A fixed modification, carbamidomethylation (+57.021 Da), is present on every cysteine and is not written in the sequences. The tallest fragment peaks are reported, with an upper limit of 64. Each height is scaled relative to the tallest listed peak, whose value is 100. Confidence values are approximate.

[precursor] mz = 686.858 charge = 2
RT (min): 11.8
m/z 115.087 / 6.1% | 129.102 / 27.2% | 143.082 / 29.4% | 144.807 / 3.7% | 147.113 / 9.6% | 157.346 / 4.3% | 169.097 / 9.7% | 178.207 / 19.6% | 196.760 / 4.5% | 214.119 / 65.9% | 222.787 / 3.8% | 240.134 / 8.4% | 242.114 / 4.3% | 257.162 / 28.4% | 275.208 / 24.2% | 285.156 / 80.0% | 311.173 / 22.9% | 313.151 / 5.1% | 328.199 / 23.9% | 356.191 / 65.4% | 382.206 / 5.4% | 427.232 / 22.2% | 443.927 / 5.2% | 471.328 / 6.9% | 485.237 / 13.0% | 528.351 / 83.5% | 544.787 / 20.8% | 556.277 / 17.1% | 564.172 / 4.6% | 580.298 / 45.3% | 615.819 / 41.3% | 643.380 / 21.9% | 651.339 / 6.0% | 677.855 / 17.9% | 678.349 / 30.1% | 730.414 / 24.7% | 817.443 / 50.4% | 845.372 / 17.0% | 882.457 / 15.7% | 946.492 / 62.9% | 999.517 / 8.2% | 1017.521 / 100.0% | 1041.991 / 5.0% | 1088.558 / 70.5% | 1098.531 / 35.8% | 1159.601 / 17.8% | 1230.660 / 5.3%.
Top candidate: RGAAATTTTTEHR
Posterior probability: 0.20
Other possibilities: AAAAAAAGSGKLEER, 0.15; AAAAAAKERQEKE, 0.10
Fragment annotation (top candidate): {"115.09": "int(AA-28)", "143.08": "int(AA)", "427.23": "b5", "544.79": "y10^2", "580.30": "y11^2", "677.86": "precursor-18^2", "678.35": "precursor-17^2", "730.41": "b8", "946.49": "y8", "999.52": "y9-18", "1017.52": "y9", "1088.56": "y10", "1159.60": "y11"}

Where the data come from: Acquisition details: instrument Orbitrap Fusion ETD, fragmentation HCD. No biological sample was used; the peptides were synthesised.